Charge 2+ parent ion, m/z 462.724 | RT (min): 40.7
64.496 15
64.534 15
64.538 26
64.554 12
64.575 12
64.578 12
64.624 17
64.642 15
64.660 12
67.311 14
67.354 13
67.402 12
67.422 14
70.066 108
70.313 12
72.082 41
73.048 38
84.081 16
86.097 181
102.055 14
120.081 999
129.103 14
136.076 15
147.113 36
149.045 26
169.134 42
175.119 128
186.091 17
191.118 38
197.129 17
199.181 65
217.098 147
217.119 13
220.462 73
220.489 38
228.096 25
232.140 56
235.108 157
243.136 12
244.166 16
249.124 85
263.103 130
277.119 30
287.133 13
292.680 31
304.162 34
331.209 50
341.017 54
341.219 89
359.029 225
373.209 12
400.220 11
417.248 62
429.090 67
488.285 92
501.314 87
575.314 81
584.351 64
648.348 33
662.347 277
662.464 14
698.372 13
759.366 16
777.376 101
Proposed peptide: FDSSALER
Assignment confidence: secure, 99%
Modified residues: none; Elemental formula: C39H61N11O15; Share of listed intensity explained: 55%; Bond coverage: 7 of 7; Taxon: Drosophila melanogaster
Fragment ions: 86.097 is Imm-L/I | 102.055 is Imm-E | 120.081 is Imm-F | 175.119 is y1 | 235.108 is a2 | 243.136 is int(LE) | 263.103 is b2 | 287.133 is y2-NH3 | 304.162 is y2 | 400.220 is y3-NH3 | 417.248 is y3 | 488.285 is y4 | 575.314 is y5 | 662.347 is y6 | 759.366 is y7-H2O | 777.376 is y7

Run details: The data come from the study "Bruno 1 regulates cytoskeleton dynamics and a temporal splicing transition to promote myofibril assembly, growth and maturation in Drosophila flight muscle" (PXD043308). Sample from Drosophila melanogaster. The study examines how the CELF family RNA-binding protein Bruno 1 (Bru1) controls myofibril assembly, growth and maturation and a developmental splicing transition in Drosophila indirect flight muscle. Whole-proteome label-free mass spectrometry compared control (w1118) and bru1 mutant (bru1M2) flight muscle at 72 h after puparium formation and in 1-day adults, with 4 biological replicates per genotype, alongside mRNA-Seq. The sample: material: flight muscle. Cleavage enzyme: trypsin. Fragmentation: HCD; instrument: Q Exactive HF.